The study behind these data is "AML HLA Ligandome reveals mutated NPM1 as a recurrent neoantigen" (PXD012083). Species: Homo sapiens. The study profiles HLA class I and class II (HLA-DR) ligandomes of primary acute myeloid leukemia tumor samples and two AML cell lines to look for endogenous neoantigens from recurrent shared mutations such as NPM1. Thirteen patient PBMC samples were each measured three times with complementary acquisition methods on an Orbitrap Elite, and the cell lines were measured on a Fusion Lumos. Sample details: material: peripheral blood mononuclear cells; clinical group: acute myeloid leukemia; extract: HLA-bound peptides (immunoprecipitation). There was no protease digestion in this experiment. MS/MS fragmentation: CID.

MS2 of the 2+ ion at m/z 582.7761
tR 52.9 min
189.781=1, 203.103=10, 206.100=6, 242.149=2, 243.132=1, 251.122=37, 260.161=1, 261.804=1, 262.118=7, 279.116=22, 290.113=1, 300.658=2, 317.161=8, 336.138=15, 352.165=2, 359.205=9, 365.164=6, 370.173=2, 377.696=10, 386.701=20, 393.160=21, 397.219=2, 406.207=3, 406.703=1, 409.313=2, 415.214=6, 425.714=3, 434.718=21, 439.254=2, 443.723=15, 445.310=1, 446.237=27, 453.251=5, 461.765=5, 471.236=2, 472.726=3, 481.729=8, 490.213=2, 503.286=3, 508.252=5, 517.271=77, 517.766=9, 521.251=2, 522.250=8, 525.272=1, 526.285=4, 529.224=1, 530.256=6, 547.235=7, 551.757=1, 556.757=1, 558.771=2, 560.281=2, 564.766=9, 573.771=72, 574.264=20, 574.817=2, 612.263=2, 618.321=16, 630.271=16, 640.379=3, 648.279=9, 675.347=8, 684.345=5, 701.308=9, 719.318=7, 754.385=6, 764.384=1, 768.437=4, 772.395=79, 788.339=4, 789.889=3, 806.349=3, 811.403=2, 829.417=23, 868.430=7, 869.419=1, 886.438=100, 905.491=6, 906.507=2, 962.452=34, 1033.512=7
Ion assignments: [(203.103, "y2"), (359.205, "y3"), (446.237, "y4"), (517.271, "y5"), (618.321, "y6"), (675.347, "y7"), (772.395, "y8"), (386.701, "y8(2+)"), (829.417, "y9"), (415.214, "y9(2+)"), (886.438, "y10"), (443.723, "y10(2+)"), (1033.512, "y11"), (279.116, "b2"), (336.138, "b3"), (393.160, "b4"), (490.213, "b5"), (547.235, "b6"), (648.279, "b7"), (719.318, "b8"), (806.349, "b9"), (962.452, "b10"), (481.729, "b10(2+)"), (530.256, "b11(2+)"), (300.658, "y6-H2O(2+)"), (754.385, "y8-H2O"), (377.696, "y8-H2O(2+)"), (811.403, "y9-H2O"), (406.207, "y9-H2O(2+)"), (406.703, "y9-NH3(2+)"), (868.430, "y10-H2O"), (869.419, "y10-NH3"), (434.718, "y10-H2O(2+)"), (508.252, "y11-H2O(2+)"), (529.224, "b6-H2O"), (630.271, "b7-H2O"), (701.308, "b8-H2O"), (788.339, "b9-H2O"), (472.726, "b10-H2O(2+)"), (521.251, "b11-H2O(2+)"), (251.122, "a2"), (365.164, "a4"), (573.771, "precursor-H2O(2+)"), (574.264, "precursor-NH3(2+)"), (262.118, "internal FGG")]
Assignment: MFGGPGTASRPS
Confidence: 0.99
Modified residues: none | Molecular formula: C49H77N15O16S | Theoretical neutral mass: 1163.5393 Da | Precursor mass error: -1.5 ppm | Share of listed intensity explained: 87% | Backbone bonds with an ion: 11 of 11 | Organism: Homo sapiens